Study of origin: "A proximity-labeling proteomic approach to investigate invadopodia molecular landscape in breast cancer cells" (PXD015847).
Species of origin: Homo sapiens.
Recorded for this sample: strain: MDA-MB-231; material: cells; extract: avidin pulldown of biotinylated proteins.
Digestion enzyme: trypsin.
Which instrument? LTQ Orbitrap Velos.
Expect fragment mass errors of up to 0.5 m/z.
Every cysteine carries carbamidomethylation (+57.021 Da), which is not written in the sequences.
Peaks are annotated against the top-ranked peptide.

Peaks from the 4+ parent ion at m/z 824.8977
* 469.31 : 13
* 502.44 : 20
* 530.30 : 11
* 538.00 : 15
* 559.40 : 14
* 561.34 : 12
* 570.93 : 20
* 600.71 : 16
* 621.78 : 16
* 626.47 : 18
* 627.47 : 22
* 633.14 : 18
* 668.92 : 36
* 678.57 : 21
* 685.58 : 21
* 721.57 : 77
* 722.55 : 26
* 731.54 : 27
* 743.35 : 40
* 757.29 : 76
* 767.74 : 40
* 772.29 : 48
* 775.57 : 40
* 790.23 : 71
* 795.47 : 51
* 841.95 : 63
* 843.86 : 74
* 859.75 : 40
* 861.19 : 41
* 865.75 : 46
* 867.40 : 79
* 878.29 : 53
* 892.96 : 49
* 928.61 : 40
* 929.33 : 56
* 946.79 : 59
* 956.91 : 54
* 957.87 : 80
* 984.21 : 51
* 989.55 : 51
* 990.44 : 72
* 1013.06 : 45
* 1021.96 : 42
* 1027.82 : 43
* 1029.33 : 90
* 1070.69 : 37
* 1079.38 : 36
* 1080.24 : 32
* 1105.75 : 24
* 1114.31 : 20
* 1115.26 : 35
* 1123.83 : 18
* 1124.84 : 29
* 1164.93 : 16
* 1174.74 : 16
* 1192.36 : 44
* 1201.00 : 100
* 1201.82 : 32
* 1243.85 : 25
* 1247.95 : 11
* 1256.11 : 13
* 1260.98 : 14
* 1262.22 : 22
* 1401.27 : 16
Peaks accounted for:
b5	627.47
y13^2+ or b14^2+	721.57
b15^2+	772.29
y7	775.57
y25^3+	867.40
y16^2+	878.29
b17^2+	892.96
y17^2+ or b18^2+	928.61
y18^2+	956.91
y19^2+	1021.96
y20^2+ or b21^2+	1079.38
y21-H2O^2+	1105.75
y23^2+	1201.00
Leading candidate: LVVWEAAQN(deam)GADEGTELASNTHNIAQDLSNK
Estimated confidence: 0.25
Other possibilities: LVVWEAAQNGADEGTELASNTHN(deam)IAQDLSNK [0.20]; LVVWEAAQNGADEGTELASNTHNIAQDLSN(deam)K [0.10]; LVVWEAAQNGADEGTELASNTHNIAQ(deam)DLSNK [0.10]